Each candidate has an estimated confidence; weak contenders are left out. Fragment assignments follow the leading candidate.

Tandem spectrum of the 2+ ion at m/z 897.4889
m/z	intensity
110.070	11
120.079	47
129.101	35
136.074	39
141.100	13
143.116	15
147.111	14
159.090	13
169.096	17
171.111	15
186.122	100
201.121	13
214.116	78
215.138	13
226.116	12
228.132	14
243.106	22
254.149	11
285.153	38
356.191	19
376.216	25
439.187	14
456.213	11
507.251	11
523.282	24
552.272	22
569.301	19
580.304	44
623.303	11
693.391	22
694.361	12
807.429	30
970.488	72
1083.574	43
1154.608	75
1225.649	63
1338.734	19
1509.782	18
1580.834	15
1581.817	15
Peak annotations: 147.111 y1 +K; 376.216 y4 +GTA; 523.282 y5 +F; 580.304 y6 +G; 693.391 y7 +L; 807.429 y8 +N; 970.488 y9 +Y; 1083.574 y10 +I; 1154.608 y11 +A; 1225.649 y12 +A; 1338.734 y13 +L; 1509.782 y15 +GN; 1580.834 y16 +A; 214.116 b2 +NV; 285.153 b3 +A; 456.213 b5 +GN; 569.301 b6 +L; 129.101 y1-H2O; 201.121 y2-NH3; 439.187 b5-NH3; 552.272 b6-NH3; 623.303 b7-NH3; 186.122 a2; 143.116 internal VA-CO; 171.111 internal VA; 228.132 internal NL; 243.106 internal AGN; 356.191 internal AGNL; 120.079 Imm-F; 136.074 Imm-Y
Sequence: NVAGNLAAIYNLGFGTAK - 0.90
Mods: none | Molecular formula: C81H128N22O24 | Theoretical neutral mass: 1792.9472 Da | Precursor error: +8.9 ppm | Backbone bonds with an ion: 13 of 17 | Observed mass: 1792.963 Da | Stretches of unproven order: N1-V2, G4-N5, G15-A17

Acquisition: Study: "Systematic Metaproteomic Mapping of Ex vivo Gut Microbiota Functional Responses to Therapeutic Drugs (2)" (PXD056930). The study tests how 312 therapeutic compounds affect the metaproteomes of six ex vivo cultured human gut microbiota, looking at functional redundancy and antimicrobial resistance proteins. This deposit holds two label-free runs from the drug-screen plates. Ex vivo fecal microbiota cultured with drugs; proteins trypsin-digested; label-free nanoLC-MS/MS on C18 tip column, 1 h gradient, Orbitrap Exploris 480, DDA top-15 HCD. Conditions of this sample: organism: human gut metagenome; material: feces (ex vivo cultured gut microbiota). The digest was prepared with trypsin. The spectra come from Orbitrap Exploris 480, and fragmentation was by HCD.